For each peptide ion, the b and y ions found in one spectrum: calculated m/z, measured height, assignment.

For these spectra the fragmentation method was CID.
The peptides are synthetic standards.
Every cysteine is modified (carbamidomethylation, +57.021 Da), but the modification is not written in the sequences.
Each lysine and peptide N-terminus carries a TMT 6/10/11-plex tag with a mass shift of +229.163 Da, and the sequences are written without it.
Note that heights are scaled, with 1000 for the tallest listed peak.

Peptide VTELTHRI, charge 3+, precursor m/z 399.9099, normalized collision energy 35
BEGIN PEAKS
132.10 [10] [y1]
213.13 [210] [y3²⁺]
263.66 [350] [y4²⁺]
288.20 [120] [y2]
320.20 [310] [y5²⁺]
329.24 [60] [b1]
384.72 [50] [y6²⁺]
425.26 [680] [y3]
430.29 [100] [b2]
435.25 [20] [y7²⁺]
455.76 [240] [b6²⁺]
526.31 [810] [y4]
533.81 [100] [b7²⁺]
559.33 [1000] [b3]
639.39 [90] [y5]
672.41 [320] [b4]
773.46 [50] [b5]
END PEAKS

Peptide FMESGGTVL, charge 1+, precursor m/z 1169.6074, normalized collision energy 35
BEGIN PEAKS
377.24 [60] [b1]
508.28 [100] [b2]
637.32 [340] [b3]
724.35 [210] [b4]
781.38 [160] [b5]
793.38 [30] [y8]
838.40 [240] [b6]
939.44 [770] [b7]
1038.51 [1000] [b8]
END PEAKS

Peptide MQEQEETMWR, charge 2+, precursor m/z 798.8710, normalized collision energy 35
BEGIN PEAKS
361.20 [451] [y2]
361.67 [118] [y5²⁺]
489.27 [314] [b2]
490.22 [98] [y7²⁺]
492.24 [98] [y3]
554.74 [39] [y8²⁺]
593.29 [843] [y4]
618.31 [608] [b3]
722.33 [863] [y5]
746.37 [863] [b4]
851.37 [255] [y6]
875.41 [706] [b5]
979.43 [510] [y7]
1004.46 [980] [b6]
1105.50 [549] [b7]
1108.47 [373] [y8]
1236.53 [1000] [y9]
1422.62 [255] [b9]
END PEAKS

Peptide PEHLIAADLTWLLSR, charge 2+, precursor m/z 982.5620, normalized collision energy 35
BEGIN PEAKS
375.24 [20] [y3]
456.27 [350] [b2]
481.29 [30] [b7²⁺]
488.32 [30] [y4]
538.80 [200] [b8²⁺]
593.32 [460] [b3]
595.34 [40] [b9²⁺]
645.87 [60] [b10²⁺]
674.40 [60] [y5]
706.41 [560] [b4]
738.91 [20] [b11²⁺]
775.45 [80] [y6]
795.45 [30] [b12²⁺]
819.49 [460] [b5]
888.53 [1000] [y7]
890.53 [290] [b6]
895.51 [30] [b14²⁺]
961.57 [120] [b7]
1003.56 [160] [y8]
1074.59 [270] [y9]
1076.59 [700] [b8]
1145.63 [620] [y10]
1189.68 [70] [b9]
1258.72 [610] [y11]
1290.73 [50] [b10]
1371.80 [300] [y12]
1476.80 [20] [b11]
1508.86 [340] [y13]
1589.89 [40] [b12]
1637.90 [30] [y14]
1702.97 [20] [b13]
1790.01 [60] [b14]
END PEAKS

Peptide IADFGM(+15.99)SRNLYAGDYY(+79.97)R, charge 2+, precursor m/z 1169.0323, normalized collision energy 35
BEGIN PEAKS
343.25 [40] [b1]
414.29 [80] [b2]
418.15 [20] [y2]
529.32 [1000] [b3]
581.21 [630] [y3]
676.39 [50] [b4]
696.24 [50] [y4]
729.31 [20] [y11²⁺]
733.41 [50] [b5]
753.26 [140] [y5]
821.42 [20] [b13²⁺]
824.30 [320] [y6]
831.34 [30] [y13²⁺]
878.93 [100] [b14²⁺]
880.44 [70] [b6]
904.88 [200] [y14²⁺]
960.46 [40] [b15²⁺]
962.39 [60] [y15²⁺]
967.48 [30] [b7]
987.36 [150] [y7]
997.91 [80] [y16²⁺]
1081.98 [100] [b16²⁺]
1100.44 [100] [y8]
1123.58 [120] [b8]
1214.49 [110] [y9]
1237.62 [50] [b9]
1350.70 [80] [b10]
1370.59 [40] [y10]
1457.62 [30] [y11]
1513.77 [90] [b11]
1584.80 [60] [b12]
1604.66 [20] [y12]
1641.83 [30] [b13]
1661.68 [20] [y13]
1756.85 [450] [b14]
1808.75 [350] [y14]
1919.92 [20] [b15]
1923.77 [30] [y15]
1994.81 [20] [y16]
END PEAKS

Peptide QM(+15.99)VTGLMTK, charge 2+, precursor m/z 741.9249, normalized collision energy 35
BEGIN PEAKS
358.23 [760] [b1]
376.28 [670] [y1]
440.26 [50] [y6²⁺]
477.32 [630] [y2]
489.80 [140] [y7²⁺]
505.26 [370] [b2]
604.33 [360] [b3]
608.36 [740] [y3]
705.38 [400] [b4]
721.45 [250] [y4]
762.40 [90] [b5]
778.47 [810] [y5]
875.49 [280] [b6]
879.52 [1000] [y6]
978.59 [450] [y7]
1006.53 [270] [b7]
1107.57 [280] [b8]
1125.62 [290] [y8]
END PEAKS

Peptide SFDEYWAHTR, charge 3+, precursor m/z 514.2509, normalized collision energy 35
BEGIN PEAKS
175.12 [50] [y1]
207.12 [50] [y3²⁺]
242.63 [70] [y4²⁺]
276.17 [130] [y2]
317.20 [20] [b1]
335.67 [250] [y5²⁺]
413.23 [540] [y3]
417.21 [240] [y6²⁺]
464.27 [70] [b2]
481.73 [300] [y7²⁺]
484.26 [1000] [y4]
539.24 [10] [y8²⁺]
579.30 [490] [b3]
612.78 [30] [y9²⁺]
633.29 [850] [b8²⁺]
670.34 [630] [y5]
683.82 [70] [b9²⁺]
708.34 [790] [b4]
833.41 [50] [y6]
871.40 [780] [b5]
1057.48 [40] [b6]
1128.52 [60] [b7]
END PEAKS

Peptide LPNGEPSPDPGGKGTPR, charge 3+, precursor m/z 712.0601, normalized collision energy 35
BEGIN PEAKS
343.25 [30] [b1]
499.80 [1000] [y8²⁺]
697.88 [60] [y12²⁺]
740.41 [50] [b5]
844.52 [10] [y6]
896.46 [90] [y16²⁺]
998.59 [30] [y8]
1136.58 [230] [b9]
END PEAKS

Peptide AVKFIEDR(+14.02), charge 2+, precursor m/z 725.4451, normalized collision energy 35
BEGIN PEAKS
273.65 [30] [y4²⁺]
301.21 [60] [b1]
304.16 [270] [y2]
400.28 [50] [b2]
433.20 [20] [y3]
452.80 [70] [b4²⁺]
509.35 [90] [b5²⁺]
525.81 [20] [y6²⁺]
546.29 [20] [y4]
573.87 [120] [b6²⁺]
575.35 [70] [y7²⁺]
631.38 [1000] [b7²⁺]
693.36 [110] [y5]
757.53 [100] [b3]
904.60 [70] [b4]
1017.69 [90] [b5]
1050.61 [60] [y6]
1146.73 [510] [b6]
1149.68 [60] [y7]
1261.76 [910] [b7]
END PEAKS

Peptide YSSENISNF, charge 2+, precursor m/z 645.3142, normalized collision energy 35
BEGIN PEAKS
280.13 [152] [y2]
367.16 [402] [y3]
393.23 [54] [b1]
480.25 [120] [y4]
567.30 [65] [b3]
594.29 [54] [y5]
696.34 [109] [b4]
723.33 [22] [y6]
810.36 [348] [y7]
897.39 [22] [y8]
923.47 [1000] [b6]
1010.50 [381] [b7]
1124.54 [54] [b8]
END PEAKS

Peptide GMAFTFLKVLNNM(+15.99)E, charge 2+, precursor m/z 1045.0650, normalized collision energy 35
BEGIN PEAKS
409.14 [28] [y3]
418.23 [141] [b2]
489.27 [183] [b3]
523.18 [56] [y4]
603.34 [14] [y8²⁺]
636.34 [268] [b4]
677.90 [591] [b8²⁺]
727.44 [704] [b9²⁺]
735.33 [70] [y6]
737.39 [239] [b5]
783.98 [1000] [b10²⁺]
836.45 [56] [y12²⁺]
841.00 [605] [b11²⁺]
884.45 [352] [b6]
898.02 [648] [b12²⁺]
901.97 [56] [y13²⁺]
971.54 [634] [b13²⁺]
997.54 [352] [b7]
1092.59 [169] [y7]
1205.68 [141] [y8]
1352.74 [113] [y9]
1354.80 [366] [b8]
1453.86 [437] [b9]
1566.95 [225] [b10]
1600.86 [70] [y11]
1671.90 [42] [y12]
1680.99 [70] [b11]
END PEAKS

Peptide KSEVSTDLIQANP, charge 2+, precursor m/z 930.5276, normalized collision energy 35
BEGIN PEAKS
587.43 [10] [b1]
603.34 [90] [b7²⁺]
659.88 [90] [b8²⁺]
716.43 [120] [b9²⁺]
770.40 [20] [y7]
780.46 [300] [b10²⁺]
803.50 [10] [b3]
815.97 [230] [b11²⁺]
873.00 [1000] [b12²⁺]
902.57 [30] [b4]
1205.68 [40] [b7]
1318.76 [20] [b8]
1431.85 [70] [b9]
1559.90 [10] [b10]
1630.94 [10] [b11]
END PEAKS